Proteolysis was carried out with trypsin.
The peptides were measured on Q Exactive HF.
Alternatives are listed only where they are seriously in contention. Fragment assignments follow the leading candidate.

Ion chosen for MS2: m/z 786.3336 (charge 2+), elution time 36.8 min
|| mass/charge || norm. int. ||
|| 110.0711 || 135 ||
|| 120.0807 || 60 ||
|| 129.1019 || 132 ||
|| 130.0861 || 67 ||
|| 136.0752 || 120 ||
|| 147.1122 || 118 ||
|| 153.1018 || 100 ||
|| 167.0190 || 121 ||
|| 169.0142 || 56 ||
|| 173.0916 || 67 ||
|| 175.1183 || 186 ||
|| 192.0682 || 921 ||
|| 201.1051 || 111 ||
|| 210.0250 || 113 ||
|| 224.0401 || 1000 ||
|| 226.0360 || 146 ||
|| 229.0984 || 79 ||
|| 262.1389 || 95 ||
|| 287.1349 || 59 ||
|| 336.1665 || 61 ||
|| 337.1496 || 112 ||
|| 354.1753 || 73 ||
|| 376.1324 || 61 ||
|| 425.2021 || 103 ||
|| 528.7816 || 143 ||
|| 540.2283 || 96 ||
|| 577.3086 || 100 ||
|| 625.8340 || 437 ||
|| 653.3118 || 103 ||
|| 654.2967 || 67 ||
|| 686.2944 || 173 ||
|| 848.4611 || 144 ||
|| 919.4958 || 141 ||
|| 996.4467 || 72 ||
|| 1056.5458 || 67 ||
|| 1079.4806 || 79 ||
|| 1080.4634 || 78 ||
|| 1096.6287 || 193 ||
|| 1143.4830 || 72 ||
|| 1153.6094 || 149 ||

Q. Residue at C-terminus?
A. K = lysine.

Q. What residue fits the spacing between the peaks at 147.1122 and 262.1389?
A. The gap amounts to 115.0267; the matching residue is aspartate (D) at residue mass 115.0269.

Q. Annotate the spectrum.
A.
| m/z | ion |
|---|---|
| 129.1019 | y1-H2O |
| 130.0861 | y1-NH3 |
| 136.0752 | immonium Y |
| 147.1122 | y1 |
| 173.0916 | a2 |
| 262.1389 | y2 |
| 425.2021 | y3 |
| 540.2283 | y4 |
| 653.3118 | y5 |
| 654.2967 | y11-CH4SO^2 |
| 686.2944 | y11^2 |
| 996.4467 | y8 |
| 1079.4806 | y9-CH4SO |
| 1143.4830 | y9 |

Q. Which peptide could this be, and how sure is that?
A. EAPMM[+15.9949]DEVLDYDK
Match probability: 98%

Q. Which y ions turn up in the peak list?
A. y1, y2, y3, y4, y5, y8, y9 and y11.